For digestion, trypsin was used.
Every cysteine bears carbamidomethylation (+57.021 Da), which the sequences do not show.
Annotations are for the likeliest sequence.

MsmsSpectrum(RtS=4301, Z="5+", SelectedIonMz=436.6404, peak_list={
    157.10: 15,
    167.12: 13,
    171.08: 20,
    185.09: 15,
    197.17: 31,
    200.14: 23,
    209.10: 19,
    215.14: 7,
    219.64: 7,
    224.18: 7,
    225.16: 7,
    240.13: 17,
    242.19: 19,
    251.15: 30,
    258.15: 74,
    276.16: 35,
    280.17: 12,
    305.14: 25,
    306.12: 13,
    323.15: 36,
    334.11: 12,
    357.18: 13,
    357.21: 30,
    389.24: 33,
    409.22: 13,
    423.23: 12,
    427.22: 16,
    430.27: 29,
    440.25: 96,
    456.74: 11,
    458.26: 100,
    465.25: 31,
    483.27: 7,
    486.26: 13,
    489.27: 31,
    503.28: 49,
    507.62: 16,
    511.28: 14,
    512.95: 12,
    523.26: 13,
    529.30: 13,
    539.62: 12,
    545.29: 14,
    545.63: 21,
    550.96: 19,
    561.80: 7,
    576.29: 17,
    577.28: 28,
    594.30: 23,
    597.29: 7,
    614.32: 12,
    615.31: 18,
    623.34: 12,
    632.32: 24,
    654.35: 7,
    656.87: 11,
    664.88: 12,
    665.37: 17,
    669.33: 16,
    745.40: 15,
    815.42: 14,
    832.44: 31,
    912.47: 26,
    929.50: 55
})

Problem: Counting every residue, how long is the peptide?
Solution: Residues: 20.

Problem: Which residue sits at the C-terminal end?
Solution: Lysine, K.

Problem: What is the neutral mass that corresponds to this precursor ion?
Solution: 2178.166 Da, i.e. (m/z − 1.00728) × 5.

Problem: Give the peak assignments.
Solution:
- int. PS-CO, 157.10
- int. PS, 185.09
- int. AK, 200.14
- int. AH, 209.10
- b2-H2O, 224.18
- b2-NH3, 225.16
- b2, 242.19
- int. HL, 251.15
- y2-H2O, 258.15
- y2, 276.16
- int. NAH, 323.15
- int. IEN, 357.18
- b3, 357.21
- y3, 389.24
- int. AHLS, 409.22
- int. PSIE, 427.22
- a4, 430.27
- b4-H2O, 440.25
- y8-NH3++, 456.74
- b4, 458.26
- y8++, 465.25
- y4-NH3, 486.26
- y13+++, 489.27
- y4, 503.28
- b5-H2O, 511.28
- y14+++, 512.95
- b5, 529.30
- y15+++, 550.96
- b11++, 561.80
- y5-H2O, 614.32
- y5-NH3, 615.31
- y5, 632.32
- int. PSIENL, 654.35
- y12++, 664.88
- b13-H2O++, 665.37
- y6, 745.40
- y7-NH3, 815.42
- y7, 832.44
- y8-NH3, 912.47
- y8, 929.50

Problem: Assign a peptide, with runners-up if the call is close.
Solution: KIDTANAHLSAKPSIENLEK (almost certain)

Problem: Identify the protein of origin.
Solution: Trigger factor (tig, A0AAE7ANJ9, Helicobacter pylori), residues 7 to 26.

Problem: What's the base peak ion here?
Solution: It is b4 at m/z 458.26: the first 4 residues (KIDT), charge 1+.